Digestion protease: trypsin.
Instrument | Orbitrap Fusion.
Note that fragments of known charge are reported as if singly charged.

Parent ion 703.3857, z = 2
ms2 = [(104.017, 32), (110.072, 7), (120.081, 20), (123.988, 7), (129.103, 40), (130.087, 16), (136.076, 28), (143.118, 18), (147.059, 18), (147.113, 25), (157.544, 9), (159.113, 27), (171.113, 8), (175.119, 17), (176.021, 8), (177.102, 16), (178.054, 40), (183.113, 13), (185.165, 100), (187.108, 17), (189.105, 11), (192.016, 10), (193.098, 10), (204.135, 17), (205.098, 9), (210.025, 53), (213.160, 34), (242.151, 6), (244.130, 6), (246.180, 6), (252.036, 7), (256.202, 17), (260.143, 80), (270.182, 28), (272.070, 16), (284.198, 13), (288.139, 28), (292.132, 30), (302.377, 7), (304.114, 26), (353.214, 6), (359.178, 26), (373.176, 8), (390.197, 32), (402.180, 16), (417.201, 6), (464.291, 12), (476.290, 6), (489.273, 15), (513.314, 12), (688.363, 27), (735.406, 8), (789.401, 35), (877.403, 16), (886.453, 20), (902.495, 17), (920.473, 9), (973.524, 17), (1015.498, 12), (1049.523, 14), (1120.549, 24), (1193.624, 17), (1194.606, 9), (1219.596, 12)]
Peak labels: 147.113: y1 +K | 390.197: y3 +NE | 489.273: y4 +V | 688.363: y7 +GAA | 789.401: y8 +T | 902.495: y9 +L | 973.524: y10 +A | 1193.624: y12 +GY | 213.160: b2 +VI | 270.182: b3 +G | 129.103: y1-H2O | 130.087: y1-NH3 | 373.176: y3-NH3 | 185.165: a2 | 242.151: int. AAV | 136.076: imm Y
Suggested sequence: VIGYALTGAAVNEK (99%)
Modified residues: none
Precursor error: -3.2 ppm
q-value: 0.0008
Residues the ladder does not order: V1-I2, G8-A10, N12-E13